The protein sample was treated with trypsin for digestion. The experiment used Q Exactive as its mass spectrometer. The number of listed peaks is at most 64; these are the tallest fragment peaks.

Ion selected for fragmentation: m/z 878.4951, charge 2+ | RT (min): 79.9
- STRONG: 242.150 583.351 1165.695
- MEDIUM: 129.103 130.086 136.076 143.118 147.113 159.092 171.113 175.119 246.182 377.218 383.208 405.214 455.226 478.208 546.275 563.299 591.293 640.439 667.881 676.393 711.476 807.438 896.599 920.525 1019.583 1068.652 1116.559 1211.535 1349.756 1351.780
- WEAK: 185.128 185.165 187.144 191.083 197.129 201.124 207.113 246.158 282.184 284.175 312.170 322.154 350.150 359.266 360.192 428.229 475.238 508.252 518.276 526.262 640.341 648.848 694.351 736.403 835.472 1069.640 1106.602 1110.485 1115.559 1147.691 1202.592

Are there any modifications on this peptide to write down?
None.

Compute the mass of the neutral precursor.
Take the m/z, subtract 1.00728, multiply what remains by 2, and you get 1754.976 Da.

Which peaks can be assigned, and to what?
y1-H2O 129.103
y1-NH3 130.086
Imm-Y 136.076
a2 143.118
y1 147.113
Imm-W 159.092
b2 171.113
internal LA 185.128
b3 242.150
y2 246.182
internal PAL 282.184
internal YW-CO 322.154
internal YW 350.150
y3 359.266
a4 377.218
b4 405.214
internal PGDGK 455.226
internal PGDGKA 526.262
a5 563.299
y12++ 583.351
b5 591.293
y6 640.439
y13-NH3++ 667.881
y13++ 676.393
y7 711.476
y9 896.599
y11 1068.652
b11 1116.559
y12-H2O 1147.691
y12 1165.695
y13 1351.780

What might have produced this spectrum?
GLAYWPGDGKAPALIVK
Confidence: firm, 99%
Competing matches: none close

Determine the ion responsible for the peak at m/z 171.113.
That's b2 at m/z 171.113, in other words the first 2 residues (GL), charge 1+.

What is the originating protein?
PQQ-dependent dehydrogenase, methanol/ethanol family (F7D13_08115, A0ABX6EHT5, Methylocystis rosea), residues 137 to 153 (shared; other genes: 1).

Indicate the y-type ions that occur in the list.
y1, y2, y3, y6, y7, y9, y11, y12 and y13.

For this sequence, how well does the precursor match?
With a calculated m/z of 878.4932, the error comes to +2.1 ppm.